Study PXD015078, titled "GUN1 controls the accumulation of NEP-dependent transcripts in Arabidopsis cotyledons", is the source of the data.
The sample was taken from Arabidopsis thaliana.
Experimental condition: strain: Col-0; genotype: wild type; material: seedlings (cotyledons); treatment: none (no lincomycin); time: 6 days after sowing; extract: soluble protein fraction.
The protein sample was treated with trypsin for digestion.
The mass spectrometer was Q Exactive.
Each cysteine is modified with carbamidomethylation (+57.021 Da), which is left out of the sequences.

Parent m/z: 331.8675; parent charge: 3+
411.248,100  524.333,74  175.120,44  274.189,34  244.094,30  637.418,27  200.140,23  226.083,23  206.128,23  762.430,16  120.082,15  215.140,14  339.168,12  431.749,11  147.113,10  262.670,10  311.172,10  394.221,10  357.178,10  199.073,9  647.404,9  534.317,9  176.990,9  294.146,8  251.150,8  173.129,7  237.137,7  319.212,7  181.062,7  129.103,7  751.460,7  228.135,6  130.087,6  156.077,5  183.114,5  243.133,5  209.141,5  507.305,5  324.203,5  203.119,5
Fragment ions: 411.248 [y3], 524.333 [y4], 175.120 [y1], 274.189 [y2], 244.094 [int EN], 637.418 [y5], 200.140 [int NL-CO], 226.083 [int EN-H2O], 206.128 [y3^2], 215.140 [a2], 339.168 [b3-H2O], 431.749 [y7-H2O^2], 262.670 [y4^2], 394.221 [y3-NH3], 357.178 [b3], 251.150 [int LH], 237.137 [int HV], 319.212 [y5^2], 751.460 [y6], 228.135 [int NL], 243.133 [b2], 209.141 [int HV-CO], 507.305 [y4-NH3]
Proposed peptide: IENLLHVR
Match confidence: 0.99
Elemental formula: C44H76N14O12
Theoretical neutral mass: 992.5767 Da
Explained intensity: 77%
Neutral mass: 992.581 Da
Residues whose order the peaks leave open: I1-E2